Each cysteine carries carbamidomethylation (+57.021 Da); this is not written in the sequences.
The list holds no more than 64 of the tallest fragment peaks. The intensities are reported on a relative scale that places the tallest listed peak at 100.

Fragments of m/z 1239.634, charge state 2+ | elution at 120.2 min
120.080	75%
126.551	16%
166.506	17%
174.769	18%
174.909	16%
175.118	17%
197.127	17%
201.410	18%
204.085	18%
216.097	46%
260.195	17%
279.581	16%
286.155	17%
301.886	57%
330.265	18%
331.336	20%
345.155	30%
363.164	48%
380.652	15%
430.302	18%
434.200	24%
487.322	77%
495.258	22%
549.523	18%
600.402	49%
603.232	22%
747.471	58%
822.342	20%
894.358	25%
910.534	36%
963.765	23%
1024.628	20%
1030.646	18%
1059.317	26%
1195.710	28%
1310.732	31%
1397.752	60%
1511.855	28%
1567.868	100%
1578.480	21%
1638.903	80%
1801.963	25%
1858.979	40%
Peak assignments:
260.20  y2
430.30  y4
487.32  y5
600.40  y6
747.47  y7
910.53  y8
1195.71  y11
1310.73  y12
1397.75  y13
1567.87  y15
1638.90  y16
1801.96  y17
1858.98  y18
216.10  b2
363.16  b3
434.20  b4
345.16  b3-H2O
603.23  b6-NH3
822.34  b8-H2O
894.36  b9-NH3
495.26  internal ALYF
120.08  imm. F
Sequences that fit:
1. NTFAGEGYAGLSDTALYFIGGIIK (99%)
Elemental formula: C115H172N26O35; Theoretical neutral mass: 2477.2478 Da; Matched intensity: 68%; Precursor neutral mass: 2477.253 Da; Residues the ladder does not order: N1-T2, G5-E6, G10-L11, T14-L16, G21-I22, I23-K24

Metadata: Proteins were proteolysed with trypsin. Note that the instrument was Q Exactive HF.